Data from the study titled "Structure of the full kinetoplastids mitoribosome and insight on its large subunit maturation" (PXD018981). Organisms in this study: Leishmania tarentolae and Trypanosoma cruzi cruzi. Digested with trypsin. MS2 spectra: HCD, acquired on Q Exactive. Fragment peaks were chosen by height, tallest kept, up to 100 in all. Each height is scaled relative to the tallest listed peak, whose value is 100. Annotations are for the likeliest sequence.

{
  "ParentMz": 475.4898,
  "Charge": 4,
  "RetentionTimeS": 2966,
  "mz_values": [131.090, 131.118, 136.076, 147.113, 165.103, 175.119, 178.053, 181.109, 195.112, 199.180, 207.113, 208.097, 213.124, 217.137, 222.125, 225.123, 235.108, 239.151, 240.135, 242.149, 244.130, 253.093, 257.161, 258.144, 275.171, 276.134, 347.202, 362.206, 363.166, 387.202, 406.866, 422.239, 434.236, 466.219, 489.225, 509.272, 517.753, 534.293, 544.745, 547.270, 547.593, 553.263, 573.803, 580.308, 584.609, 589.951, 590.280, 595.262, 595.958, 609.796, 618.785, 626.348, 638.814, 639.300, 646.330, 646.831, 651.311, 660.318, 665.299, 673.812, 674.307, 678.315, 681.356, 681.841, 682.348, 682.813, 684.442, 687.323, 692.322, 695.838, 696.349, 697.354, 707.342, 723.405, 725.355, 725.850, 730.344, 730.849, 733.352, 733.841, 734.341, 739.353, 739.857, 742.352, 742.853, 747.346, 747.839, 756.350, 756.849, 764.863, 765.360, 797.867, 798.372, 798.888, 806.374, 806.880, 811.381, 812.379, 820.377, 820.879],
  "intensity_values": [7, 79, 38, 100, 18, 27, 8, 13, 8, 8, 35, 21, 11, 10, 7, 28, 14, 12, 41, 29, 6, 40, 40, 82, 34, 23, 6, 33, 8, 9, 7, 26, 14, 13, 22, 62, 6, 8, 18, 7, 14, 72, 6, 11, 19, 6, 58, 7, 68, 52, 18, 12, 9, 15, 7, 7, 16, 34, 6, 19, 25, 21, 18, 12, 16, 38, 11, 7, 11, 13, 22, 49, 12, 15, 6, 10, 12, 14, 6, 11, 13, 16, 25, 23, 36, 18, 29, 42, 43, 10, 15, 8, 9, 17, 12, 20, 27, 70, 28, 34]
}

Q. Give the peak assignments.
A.
* 147.11 = y_1 +K
* 275.17 = y_2 +Q
* 422.24 = y_3 +F
* 509.27 = y_4 +S
* 580.31 = y_5 +A
* 681.36 = y_6 +T
* 687.32 = y_11^2
* 553.26 = y_13^3 +QR
* 595.96 = y_14^3 +Q
* 242.15 = b_2 +LQ
* 609.80 = b_9^2
* 406.87 = b_9^3
* 660.32 = b_10^2 +T
* 695.84 = b_11^2 +A
* 739.35 = b_12^2 +S
* 257.16 = y_2-H2O
* 258.14 = y_2-NH3
* 678.32 = y_11-H2O^2
* 756.85 = y_12-NH3^2
* 820.88 = y_13-NH3^2
* 225.12 = b_2-NH3
* 651.31 = b_10-H2O^2
* 730.34 = b_12-H2O^2
* 363.17 = internal-SFQ
* 136.08 = immonium Y
* 730.85 = b_12-H2O^2 M+1
* 739.86 = b_12^2 M+1

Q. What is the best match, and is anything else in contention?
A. LQQRYEREDTASFQK (confidence 99%)